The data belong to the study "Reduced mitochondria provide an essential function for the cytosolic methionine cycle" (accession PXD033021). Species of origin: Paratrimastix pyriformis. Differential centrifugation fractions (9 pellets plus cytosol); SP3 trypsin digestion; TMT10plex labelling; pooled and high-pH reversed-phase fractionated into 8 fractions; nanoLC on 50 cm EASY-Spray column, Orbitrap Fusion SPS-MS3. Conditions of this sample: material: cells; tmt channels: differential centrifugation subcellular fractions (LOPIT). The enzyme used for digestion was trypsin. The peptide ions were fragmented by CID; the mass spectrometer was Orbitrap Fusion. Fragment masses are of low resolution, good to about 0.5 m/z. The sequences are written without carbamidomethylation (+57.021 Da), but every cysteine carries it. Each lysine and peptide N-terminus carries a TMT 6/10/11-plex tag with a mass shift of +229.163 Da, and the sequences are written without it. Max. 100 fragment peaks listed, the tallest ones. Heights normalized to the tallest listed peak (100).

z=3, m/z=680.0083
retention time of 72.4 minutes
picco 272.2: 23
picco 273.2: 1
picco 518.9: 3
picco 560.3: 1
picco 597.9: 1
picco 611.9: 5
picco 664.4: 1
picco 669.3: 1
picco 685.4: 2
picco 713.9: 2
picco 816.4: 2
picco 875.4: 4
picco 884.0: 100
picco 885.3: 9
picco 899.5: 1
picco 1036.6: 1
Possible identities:
#1 TTGAPQNHWFGPAGDPR (probable)
Mods: only the fixed ones | Chemical formula: C88[13C]4H133N26[15N]O26 | Matched intensity: 88% | Cleavages seen: 6 of 16 | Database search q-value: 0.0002 | Protein's organism: Paratrimastix pyriformis | Residues the ladder does not order: T1-A4, P5-N7, F10-G11, P12-D15, P16-R17
Matched peaks: 272.2 is y(2) | 518.9 is b(8)^2+ | 560.3 is b(4) | 611.9 is b(9)^2+ | 713.9 is b(11)^2+ | 816.4 is y(8) | 884.0 is b(15)^2+ | 899.5 is b(7) | 1036.6 is b(8)